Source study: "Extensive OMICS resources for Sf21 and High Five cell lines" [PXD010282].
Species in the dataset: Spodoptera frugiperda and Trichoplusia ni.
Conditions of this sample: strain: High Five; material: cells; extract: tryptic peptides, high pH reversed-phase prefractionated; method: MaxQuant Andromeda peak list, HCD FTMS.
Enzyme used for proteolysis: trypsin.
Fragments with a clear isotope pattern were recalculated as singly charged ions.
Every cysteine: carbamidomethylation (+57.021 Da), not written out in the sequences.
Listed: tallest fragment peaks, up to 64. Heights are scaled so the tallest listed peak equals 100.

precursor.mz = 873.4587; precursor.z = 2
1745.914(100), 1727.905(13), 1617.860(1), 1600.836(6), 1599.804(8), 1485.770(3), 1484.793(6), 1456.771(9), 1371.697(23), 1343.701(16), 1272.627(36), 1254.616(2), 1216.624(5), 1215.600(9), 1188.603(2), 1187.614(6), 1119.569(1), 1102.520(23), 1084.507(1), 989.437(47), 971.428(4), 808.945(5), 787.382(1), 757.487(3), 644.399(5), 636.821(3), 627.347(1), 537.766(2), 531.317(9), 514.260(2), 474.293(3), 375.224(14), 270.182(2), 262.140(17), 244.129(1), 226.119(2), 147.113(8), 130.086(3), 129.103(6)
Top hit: ELRDICSDILGVLDK - 0.99
Molecular formula: C74H128N20O26S; Explained intensity: 90%; Cleavages seen: 11 of 14; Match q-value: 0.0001; Residues whose order the peaks leave open: L2-D4, S7-D8
Fragment assignments:
m/z 147.113: y_1
m/z 262.140: y_2
m/z 375.224: y_3
m/z 474.293: y_4
m/z 531.317: y_5
m/z 644.399: y_6
m/z 757.487: y_7
m/z 1119.569: y_10
m/z 808.945: y_14^2+
m/z 514.260: b_4
m/z 627.347: b_5
m/z 787.382: b_6
m/z 989.437: b_8
m/z 1102.520: b_9
m/z 1215.600: b_10
m/z 1272.627: b_11
m/z 636.821: b_11^2+
m/z 1371.697: b_12
m/z 1484.793: b_13
m/z 1599.804: b_14
m/z 129.103: y_1-H2O
m/z 130.086: y_1-NH3
m/z 244.129: y_2-H2O
m/z 1485.770: y_13-H2O
m/z 971.428: b_8-H2O
m/z 1084.507: b_9-H2O
m/z 1254.616: b_11-H2O
m/z 1187.614: a_10
m/z 1343.701: a_12
m/z 1745.914: precursor
m/z 270.182: int(LGV)